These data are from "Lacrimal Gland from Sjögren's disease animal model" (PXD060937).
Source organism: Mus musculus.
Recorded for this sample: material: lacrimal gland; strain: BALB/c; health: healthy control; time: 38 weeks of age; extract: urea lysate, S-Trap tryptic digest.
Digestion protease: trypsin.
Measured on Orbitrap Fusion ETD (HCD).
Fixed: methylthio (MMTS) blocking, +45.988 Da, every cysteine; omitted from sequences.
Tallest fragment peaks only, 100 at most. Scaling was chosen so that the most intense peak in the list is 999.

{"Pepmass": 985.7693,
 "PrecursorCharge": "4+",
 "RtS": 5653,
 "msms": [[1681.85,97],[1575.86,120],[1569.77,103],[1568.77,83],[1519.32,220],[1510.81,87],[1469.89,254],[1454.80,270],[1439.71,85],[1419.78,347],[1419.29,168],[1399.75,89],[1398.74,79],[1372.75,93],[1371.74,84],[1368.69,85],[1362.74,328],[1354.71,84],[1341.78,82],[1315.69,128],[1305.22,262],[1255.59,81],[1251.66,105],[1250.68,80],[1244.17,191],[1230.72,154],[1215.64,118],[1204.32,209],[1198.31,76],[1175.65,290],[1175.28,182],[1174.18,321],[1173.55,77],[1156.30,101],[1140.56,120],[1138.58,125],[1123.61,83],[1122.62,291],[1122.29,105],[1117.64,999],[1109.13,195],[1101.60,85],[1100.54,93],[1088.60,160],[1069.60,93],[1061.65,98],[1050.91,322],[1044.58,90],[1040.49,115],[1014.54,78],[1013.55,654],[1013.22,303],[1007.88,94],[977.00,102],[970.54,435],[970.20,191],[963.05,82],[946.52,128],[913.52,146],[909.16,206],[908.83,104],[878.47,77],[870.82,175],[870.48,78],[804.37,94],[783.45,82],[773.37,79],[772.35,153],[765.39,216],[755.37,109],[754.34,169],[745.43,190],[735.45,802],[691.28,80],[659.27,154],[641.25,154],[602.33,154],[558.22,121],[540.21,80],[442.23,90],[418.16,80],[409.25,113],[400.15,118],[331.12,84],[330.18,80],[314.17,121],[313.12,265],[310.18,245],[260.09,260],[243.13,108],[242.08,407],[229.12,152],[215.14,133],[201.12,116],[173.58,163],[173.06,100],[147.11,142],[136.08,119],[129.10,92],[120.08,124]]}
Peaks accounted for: 1117.64 (y19++), 735.45 (y12++), 1013.55 (y26+++ M+1), 970.54 (y25+++ M+1), 242.08 (b3-H2O+), 1419.78 (y24++ M+1), 1362.74 (y23++), 1050.91 (y27+++), 1174.18 (y20++), 1013.22 (y26+++), 1122.62 (y29+++ M+1), 1454.80 (y25++), 313.12 (b4-H2O+), 1305.22 (y22++), 260.09 (b3+), 1469.89 (y12+), 310.18 (y2+), 1519.32 (y26++), 909.16 (y23+++ M+1), 1109.13 (y19-NH3++), 970.20 (y25+++), 745.43 (y19+++), 1419.29 (y24++), 1088.60 (y28+++), 659.27 (b8-H2O+), 1230.72 (y21++), 772.35 (b9-H2O+), 229.12 (LD internal), 147.11 (y1+), 215.14 (TL internal), 946.52 (y24+++), 314.17 (LEA internal), 558.22 (b7-H2O+), 1575.86 (y27++), 136.08 (Imm-Y), 400.15 (b5-H2O+), 201.12 (LD-CO internal), 409.25 (y3+), 243.13 (LE internal), 1122.29 (y29+++), 908.83 (y23+++), 173.06 (b2+), 129.10 (y1-H2O+), 442.23 (PTDK internal), 1510.81 (y26-NH3++), 331.12 (b4+), 1341.78 (y11+), 418.16 (b5+), 870.48 (y22+++)
Best hit: DGSASGTTLLEALDCILPPTRPTDKPLRLPLQDVYK
Probability: 99%
Could also be: n/a
Mods: only the fixed ones
Calculated mass: 3939.0486 Da
Mass error: -0.1 ppm
Matched intensity: 66%
Bonds covered: 20 of 35
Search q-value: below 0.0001
Protein match: Elongation factor 1-alpha 1 (Eef1a1, P10126)